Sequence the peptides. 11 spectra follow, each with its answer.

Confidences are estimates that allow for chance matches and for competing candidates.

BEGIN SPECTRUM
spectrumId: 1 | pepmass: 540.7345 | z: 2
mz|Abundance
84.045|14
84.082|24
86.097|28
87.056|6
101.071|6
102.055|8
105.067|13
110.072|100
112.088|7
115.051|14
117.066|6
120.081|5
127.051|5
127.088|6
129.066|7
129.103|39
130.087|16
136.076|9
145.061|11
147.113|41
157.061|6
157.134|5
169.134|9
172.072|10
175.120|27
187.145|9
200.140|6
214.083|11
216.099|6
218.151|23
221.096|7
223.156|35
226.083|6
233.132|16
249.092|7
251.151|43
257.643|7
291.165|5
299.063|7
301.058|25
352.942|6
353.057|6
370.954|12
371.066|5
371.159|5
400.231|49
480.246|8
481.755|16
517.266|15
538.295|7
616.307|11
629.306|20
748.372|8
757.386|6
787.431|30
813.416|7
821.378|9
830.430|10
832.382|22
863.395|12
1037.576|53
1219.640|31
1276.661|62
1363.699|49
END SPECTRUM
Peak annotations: 175.120 is y1, 400.231 is y4, 616.307 is y6, 832.382 is y8, 249.092 is b2, 221.096 is a2, 84.045 is immonium E-H2O, 102.055 is immonium E, 112.088 is immonium R-NH3
Candidates:
1. M[Oxidation]TSETDPAGR, probability 0.90
Calculated monoisotopic mass: 1079.4553 Da
Mass error: -0.8 ppm
Matched intensity: 14%
Bonds covered: 4 of 9
Order not fixed by the main ion series: M1-T2, S3-E4, T5-D6, P7-G9

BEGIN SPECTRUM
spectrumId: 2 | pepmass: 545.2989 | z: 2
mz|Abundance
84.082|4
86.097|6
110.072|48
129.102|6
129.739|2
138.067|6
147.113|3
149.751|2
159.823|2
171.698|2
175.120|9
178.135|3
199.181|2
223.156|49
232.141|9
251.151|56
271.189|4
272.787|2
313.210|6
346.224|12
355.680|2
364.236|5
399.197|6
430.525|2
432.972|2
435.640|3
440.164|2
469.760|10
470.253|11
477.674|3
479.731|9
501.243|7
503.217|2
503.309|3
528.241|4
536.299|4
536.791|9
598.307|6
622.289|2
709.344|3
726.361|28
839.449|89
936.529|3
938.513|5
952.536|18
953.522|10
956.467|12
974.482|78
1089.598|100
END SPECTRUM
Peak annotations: 175.120 is y1, 470.253 is y4, 598.307 is y5, 726.361 is y6, 839.449 is y7, 952.536 is y8, 251.151 is b2, 364.236 is b3, 709.344 is y6-NH3, 346.224 is b3-H2O, 223.156 is a2, 536.299 is precursor-H2O++, 536.791 is precursor-NH3++, 1089.598 is precursor, 86.097 is immonium L/I, 110.072 is immonium H
Candidates:
1. HLIQQGHTR, probability 0.99
Calculated monoisotopic mass: 1088.5839 Da
Mass error: -0.6 ppm
Matched intensity: 67%
Bonds covered: 6 of 8
Order not fixed by the main ion series: G6-T8

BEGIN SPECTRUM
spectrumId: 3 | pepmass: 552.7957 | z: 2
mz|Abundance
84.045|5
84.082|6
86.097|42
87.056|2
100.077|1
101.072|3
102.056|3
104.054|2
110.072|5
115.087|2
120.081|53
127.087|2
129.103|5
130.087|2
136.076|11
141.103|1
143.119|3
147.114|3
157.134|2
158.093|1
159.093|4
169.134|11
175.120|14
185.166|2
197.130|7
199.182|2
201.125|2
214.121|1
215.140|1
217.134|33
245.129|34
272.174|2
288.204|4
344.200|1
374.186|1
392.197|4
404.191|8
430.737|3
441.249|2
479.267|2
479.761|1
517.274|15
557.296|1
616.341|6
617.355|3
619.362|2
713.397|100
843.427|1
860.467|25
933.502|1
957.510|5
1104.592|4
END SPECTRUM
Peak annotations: 175.120 is y1, 404.191 is y4, 517.274 is y5, 616.341 is y6, 713.397 is y7, 860.467 is y8, 430.737 is y8++, 957.510 is y9, 479.267 is y9++, 245.129 is b2, 392.197 is b3, 158.093 is y1-NH3, 374.186 is b3-H2O, 217.134 is a2, 1104.592 is precursor, 169.134 is PV-CO internal, 197.130 is PV internal, 344.200 is FPV internal, 441.249 is PFPV internal, 86.097 is immonium L/I, 120.081 is immonium F
Candidates:
1. FPFPVIGGDR, probability 0.99
Calculated monoisotopic mass: 1103.5764 Da
Mass error: +0.4 ppm
Matched intensity: 81%
Bonds covered: 7 of 9
Order not fixed by the main ion series: G7-D9

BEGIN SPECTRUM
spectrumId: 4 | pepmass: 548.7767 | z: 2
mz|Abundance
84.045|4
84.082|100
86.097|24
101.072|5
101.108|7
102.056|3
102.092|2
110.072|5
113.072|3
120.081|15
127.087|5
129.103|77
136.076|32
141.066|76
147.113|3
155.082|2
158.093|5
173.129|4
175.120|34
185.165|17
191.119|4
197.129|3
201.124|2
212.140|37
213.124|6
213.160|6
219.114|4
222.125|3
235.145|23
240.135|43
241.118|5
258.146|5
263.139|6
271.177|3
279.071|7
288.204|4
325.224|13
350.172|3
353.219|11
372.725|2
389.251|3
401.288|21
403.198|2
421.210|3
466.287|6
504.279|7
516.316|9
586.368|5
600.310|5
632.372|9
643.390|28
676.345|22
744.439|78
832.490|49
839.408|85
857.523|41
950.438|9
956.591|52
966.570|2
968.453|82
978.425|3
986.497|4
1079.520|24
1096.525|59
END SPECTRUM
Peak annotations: 175.120 is y1, 288.204 is y2, 401.288 is y3, 516.316 is y4, 676.345 is y5, 839.408 is y6, 968.453 is y7, 258.146 is b2, 421.210 is b3, 158.093 is y1-NH3, 271.177 is y2-NH3, 950.438 is y7-H2O, 240.135 is b2-H2O, 241.118 is b2-NH3, 403.198 is b3-H2O, 101.108 is a1, 84.045 is immonium E-H2O, 84.082 is immonium K-NH3, 86.097 is immonium L/I, 102.056 is immonium E, 136.076 is immonium Y
Candidates:
1. KEYC[Carbamidomethyl]DLLR, probability 0.99
Calculated monoisotopic mass: 1095.5383 Da
Mass error: +0.5 ppm
Matched intensity: 41%
Bonds covered: 7 of 7
Order not fixed by the main ion series: none

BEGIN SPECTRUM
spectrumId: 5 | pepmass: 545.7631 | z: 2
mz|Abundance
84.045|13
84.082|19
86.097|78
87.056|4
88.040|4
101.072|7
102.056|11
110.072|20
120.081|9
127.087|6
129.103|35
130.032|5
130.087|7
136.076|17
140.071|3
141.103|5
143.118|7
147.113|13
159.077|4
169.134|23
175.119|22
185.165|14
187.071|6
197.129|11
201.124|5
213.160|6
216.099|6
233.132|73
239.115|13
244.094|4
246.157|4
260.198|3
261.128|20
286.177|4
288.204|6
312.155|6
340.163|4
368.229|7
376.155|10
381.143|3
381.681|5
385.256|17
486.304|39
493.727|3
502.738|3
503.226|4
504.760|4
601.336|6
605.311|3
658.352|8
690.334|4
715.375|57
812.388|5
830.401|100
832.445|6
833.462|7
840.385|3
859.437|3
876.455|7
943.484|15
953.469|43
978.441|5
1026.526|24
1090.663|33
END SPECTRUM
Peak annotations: 175.119 is y1, 288.204 is y2, 385.256 is y3, 486.304 is y4, 601.336 is y5, 658.352 is y6, 715.375 is y7, 830.401 is y8, 943.484 is y9, 261.128 is b2, 376.155 is b3, 368.229 is y3-NH3, 812.388 is y8-H2O, 197.129 is b2-CH4SO, 312.155 is b3-CH4SO, 233.132 is a2, 86.097 is immonium L/I, 88.040 is immonium D
Candidates:
1. M[Oxidation]LDGGDTPLR, probability 0.99
Calculated monoisotopic mass: 1089.5125 Da
Mass error: -0.7 ppm
Matched intensity: 53%
Bonds covered: 9 of 9
Order not fixed by the main ion series: none

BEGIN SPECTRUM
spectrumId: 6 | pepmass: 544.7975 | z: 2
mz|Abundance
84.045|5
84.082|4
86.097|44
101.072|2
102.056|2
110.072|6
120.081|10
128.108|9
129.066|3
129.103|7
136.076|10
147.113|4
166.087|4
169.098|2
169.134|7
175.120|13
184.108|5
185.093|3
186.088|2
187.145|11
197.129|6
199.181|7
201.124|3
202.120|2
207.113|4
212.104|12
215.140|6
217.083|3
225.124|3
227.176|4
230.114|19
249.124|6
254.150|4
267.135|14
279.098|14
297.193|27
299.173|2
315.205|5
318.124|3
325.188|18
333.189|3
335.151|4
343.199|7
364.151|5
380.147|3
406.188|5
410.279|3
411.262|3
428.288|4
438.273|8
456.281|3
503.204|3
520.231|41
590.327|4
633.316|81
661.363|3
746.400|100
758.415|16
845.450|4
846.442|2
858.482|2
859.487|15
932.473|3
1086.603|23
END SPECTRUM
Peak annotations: 175.120 is y1, 335.151 is y2, 406.188 is y3, 520.231 is y4, 633.316 is y5, 746.400 is y6, 859.487 is y7, 129.066 is b2, 230.114 is b3, 343.199 is b4, 456.281 is b5, 318.124 is y2-NH3, 503.204 is y4-NH3, 212.104 is b3-H2O, 325.188 is b4-H2O, 438.273 is b5-H2O, 101.072 is a2, 202.120 is a3, 315.205 is a4, 428.288 is a5, 186.088 is NA internal, 187.145 is TI-CO internal, 197.129 is TI-H2O internal, 199.181 is IL-CO internal, 215.140 is TI internal, 227.176 is IL internal, 299.173 is INA internal, 86.097 is immonium L/I
Candidates:
1. AGTILINAC[Carbamidomethyl]R, probability 0.99
Calculated monoisotopic mass: 1087.5808 Da
Mass error: -0.3 ppm
Matched intensity: 65%
Bonds covered: 8 of 9
Order not fixed by the main ion series: A1-G2

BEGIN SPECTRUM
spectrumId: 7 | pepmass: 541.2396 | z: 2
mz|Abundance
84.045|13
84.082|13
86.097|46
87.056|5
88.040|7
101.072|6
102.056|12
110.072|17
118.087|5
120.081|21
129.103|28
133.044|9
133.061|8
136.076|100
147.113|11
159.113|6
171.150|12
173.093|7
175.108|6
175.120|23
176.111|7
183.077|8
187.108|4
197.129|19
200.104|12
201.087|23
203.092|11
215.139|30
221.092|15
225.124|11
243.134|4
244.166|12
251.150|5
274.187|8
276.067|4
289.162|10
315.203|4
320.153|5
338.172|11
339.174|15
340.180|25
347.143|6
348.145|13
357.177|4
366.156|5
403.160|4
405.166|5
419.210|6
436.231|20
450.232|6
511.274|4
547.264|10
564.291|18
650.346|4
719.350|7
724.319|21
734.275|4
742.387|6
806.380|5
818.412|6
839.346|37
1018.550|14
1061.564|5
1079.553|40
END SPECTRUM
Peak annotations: 175.120 is y1, 289.162 is y2, 436.231 is y3, 564.291 is y4, 724.319 is y5, 839.346 is y6, 243.134 is b2, 547.264 is y4-NH3, 225.124 is b2-H2O, 102.056 is a1, 215.139 is a2, 84.045 is immonium E-H2O, 86.097 is immonium L/I, 87.056 is immonium N, 88.040 is immonium D, 101.072 is immonium Q, 120.081 is immonium F, 133.044 is immonium C(cam)
Candidates:
1. ELDC[Carbamidomethyl]QFNR, probability 0.99
Calculated monoisotopic mass: 1080.4658 Da
Mass error: -1.1 ppm
Matched intensity: 36%
Bonds covered: 6 of 7
Order not fixed by the main ion series: E1-L2

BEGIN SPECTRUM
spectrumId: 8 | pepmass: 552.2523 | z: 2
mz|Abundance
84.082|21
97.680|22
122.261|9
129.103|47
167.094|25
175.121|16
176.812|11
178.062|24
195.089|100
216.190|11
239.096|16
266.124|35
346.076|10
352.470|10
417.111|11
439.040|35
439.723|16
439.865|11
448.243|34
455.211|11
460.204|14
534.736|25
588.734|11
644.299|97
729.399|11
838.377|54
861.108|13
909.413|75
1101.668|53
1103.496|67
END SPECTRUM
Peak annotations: 175.121 is y1, 644.299 is y5, 838.377 is y7, 909.413 is y8, 455.211 is y8++, 195.089 is b2, 266.124 is b3, 460.204 is b5, 167.094 is a2, 1103.496 is precursor
Candidates:
1. GHAGHPENER, probability 0.90
Calculated monoisotopic mass: 1102.4904 Da
Mass error: -0.3 ppm
Matched intensity: 55%
Bonds covered: 4 of 9
Order not fixed by the main ion series: G1-H2, G4-H5, P6-E9

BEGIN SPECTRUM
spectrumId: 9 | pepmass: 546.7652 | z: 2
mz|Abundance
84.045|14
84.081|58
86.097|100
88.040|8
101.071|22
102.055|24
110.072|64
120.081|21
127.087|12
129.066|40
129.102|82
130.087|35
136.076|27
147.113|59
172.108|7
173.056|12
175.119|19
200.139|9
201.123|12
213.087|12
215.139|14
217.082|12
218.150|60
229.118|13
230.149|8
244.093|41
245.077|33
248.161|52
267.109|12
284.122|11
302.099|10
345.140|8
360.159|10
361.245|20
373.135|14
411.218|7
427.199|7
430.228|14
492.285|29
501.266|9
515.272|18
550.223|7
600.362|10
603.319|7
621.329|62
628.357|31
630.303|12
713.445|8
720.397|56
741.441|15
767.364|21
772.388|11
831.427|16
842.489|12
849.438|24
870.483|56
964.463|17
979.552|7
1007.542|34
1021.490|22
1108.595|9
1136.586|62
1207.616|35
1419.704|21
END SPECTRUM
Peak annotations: 147.113 is y1, 248.161 is y2, 361.245 is y3, 492.285 is y4, 621.329 is y5, 720.397 is y6, 849.438 is y7, 964.463 is y8, 1021.490 is y9, 129.066 is b2, 244.093 is b3, 373.135 is b4, 129.102 is y1-H2O, 130.087 is y1-NH3, 230.149 is y2-H2O, 603.319 is y5-H2O, 831.427 is y7-H2O, 101.071 is a2, 345.140 is a4, 302.099 is GDE internal, 360.159 is VEM internal, 84.045 is immonium E-H2O, 84.081 is immonium K-NH3, 86.097 is immonium L/I, 88.040 is immonium D, 102.055 is immonium E
Candidates:
1. AGDEVEMITK, probability 0.99
Calculated monoisotopic mass: 1091.5169 Da
Mass error: -0.9 ppm
Matched intensity: 53%
Bonds covered: 9 of 9
Order not fixed by the main ion series: none

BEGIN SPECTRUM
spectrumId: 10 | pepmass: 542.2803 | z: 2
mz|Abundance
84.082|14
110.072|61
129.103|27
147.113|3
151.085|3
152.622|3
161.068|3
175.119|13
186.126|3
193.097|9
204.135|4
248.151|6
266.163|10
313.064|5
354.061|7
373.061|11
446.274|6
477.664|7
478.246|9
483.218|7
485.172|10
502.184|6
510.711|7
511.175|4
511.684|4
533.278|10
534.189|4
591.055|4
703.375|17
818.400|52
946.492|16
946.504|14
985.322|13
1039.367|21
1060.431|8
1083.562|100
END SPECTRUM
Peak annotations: 175.119 is y1, 446.274 is y4, 703.375 is y6, 818.400 is y7, 946.492 is y8, 266.163 is b2, 248.151 is b2-H2O, 533.278 is precursor-H2O++, 1083.562 is precursor, 84.082 is immonium K-NH3, 110.072 is immonium H
Candidates:
1. HKDQELGTR, probability 0.99
Calculated monoisotopic mass: 1082.5469 Da
Mass error: -0.8 ppm
Matched intensity: 60%
Bonds covered: 5 of 8
Order not fixed by the main ion series: Q4-E5, L6-T8

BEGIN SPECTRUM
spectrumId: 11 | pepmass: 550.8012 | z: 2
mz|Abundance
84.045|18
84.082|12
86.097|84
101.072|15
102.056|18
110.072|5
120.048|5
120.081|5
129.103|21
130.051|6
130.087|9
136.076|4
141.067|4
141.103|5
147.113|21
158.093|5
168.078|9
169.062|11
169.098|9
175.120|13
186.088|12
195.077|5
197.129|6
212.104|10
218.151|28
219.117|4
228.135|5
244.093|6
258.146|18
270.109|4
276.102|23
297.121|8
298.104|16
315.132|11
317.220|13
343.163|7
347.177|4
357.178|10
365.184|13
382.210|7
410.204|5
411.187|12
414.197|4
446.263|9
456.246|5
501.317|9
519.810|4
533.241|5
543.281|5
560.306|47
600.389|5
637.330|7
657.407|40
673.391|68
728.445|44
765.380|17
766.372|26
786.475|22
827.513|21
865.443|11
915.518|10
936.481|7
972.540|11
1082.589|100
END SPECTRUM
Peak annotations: 147.113 is y1, 218.151 is y2, 317.220 is y3, 446.263 is y4, 560.306 is y5, 673.391 is y6, 786.475 is y7, 915.518 is y8, 972.540 is y9, 186.088 is b2, 315.132 is b3, 129.103 is y1-H2O, 130.087 is y1-NH3, 543.281 is y5-NH3, 168.078 is b2-H2O, 169.062 is b2-NH3, 297.121 is b3-H2O, 298.104 is b3-NH3, 410.204 is b4-H2O, 411.187 is b4-NH3, 637.330 is b6-H2O, 766.372 is b7-H2O, 865.443 is b8-H2O, 936.481 is b9-H2O, 101.072 is a1, 158.093 is a2, 228.135 is LN internal, 244.093 is NE internal, 343.163 is NEV internal, 357.178 is LNE internal, 414.197 is NEVA internal, 456.246 is LNEV internal, 84.045 is immonium E-H2O, 84.082 is immonium K-NH3, 86.097 is immonium L/I, 102.056 is immonium E
Candidates:
1. QGEILNEVAK, probability 0.99
Calculated monoisotopic mass: 1099.5873 Da
Mass error: +0.5 ppm
Matched intensity: 60%
Bonds covered: 9 of 9
Order not fixed by the main ion series: none

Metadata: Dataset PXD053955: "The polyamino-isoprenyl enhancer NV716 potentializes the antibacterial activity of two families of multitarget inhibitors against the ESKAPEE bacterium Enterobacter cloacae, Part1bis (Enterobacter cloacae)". Source species: Enterobacter cloacae. Sample details: strain: ATCC 23355; material: cell lysate; extract: streptavidin enrichment of click-labelled proteins. The protease used was trypsin. The mass spectrometer was Q Exactive Plus. Fragment m/z values are singly charged equivalents where a charge could be assigned, and as recorded otherwise.